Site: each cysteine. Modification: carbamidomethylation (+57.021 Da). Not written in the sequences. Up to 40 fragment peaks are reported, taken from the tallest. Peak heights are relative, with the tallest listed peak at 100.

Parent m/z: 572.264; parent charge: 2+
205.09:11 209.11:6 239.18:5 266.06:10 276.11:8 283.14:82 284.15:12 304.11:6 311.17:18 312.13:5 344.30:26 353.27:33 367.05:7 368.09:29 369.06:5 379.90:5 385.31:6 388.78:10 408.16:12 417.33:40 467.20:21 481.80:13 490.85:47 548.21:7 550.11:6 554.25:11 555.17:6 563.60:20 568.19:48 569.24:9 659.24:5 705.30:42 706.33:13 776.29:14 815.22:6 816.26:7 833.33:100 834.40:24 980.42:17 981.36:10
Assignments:
y2 +ER 304.11
y3 +Y 467.20
y4 +T 568.19
y5 +H 705.30
y5^2+ 353.27
y6 +A 776.29
y6^2+ 388.78
y7 +G 833.33
y7^2+ 417.33
y8 +F 980.42
y8^2+ 490.85
b2 +YF 311.17
b3 +G 368.09
y4-H2O 550.11
y5-H2O^2+ 344.30
y7-H2O 815.22
y7-NH3 816.26
y7-H2O^2+ 408.16
y8-H2O^2+ 481.80
b6-H2O 659.24
a2 283.14
a5 548.21
b3 M+1 369.06
y4 M+1 569.24
y5 M+1 706.33
y7 M+1 834.40
y8 M+1 981.36
Peptide: YFGAHTYER 99%
Modified residues: none; Formula: C53H70N14O15; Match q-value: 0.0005; Observed mass: 1142.513 Da; Cleavage: one end was not made by the enzyme; Residues the ladder does not order: E8-R9

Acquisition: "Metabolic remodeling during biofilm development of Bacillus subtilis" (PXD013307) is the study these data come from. The sample is from Bacillus subtilis subsp. subtilis NCIB 3610 = ATCC 6051 = DSM 10. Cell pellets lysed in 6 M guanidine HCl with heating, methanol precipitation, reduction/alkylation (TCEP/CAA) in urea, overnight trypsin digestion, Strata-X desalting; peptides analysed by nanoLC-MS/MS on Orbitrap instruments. Conditions of this sample: strain: NCIB 3610; material: pellicle biofilm cells; time: 32 h. The peptides come from proteins digested with trypsin. Peptides were fragmented with HCD. Fragment tolerance: 0.5 m/z.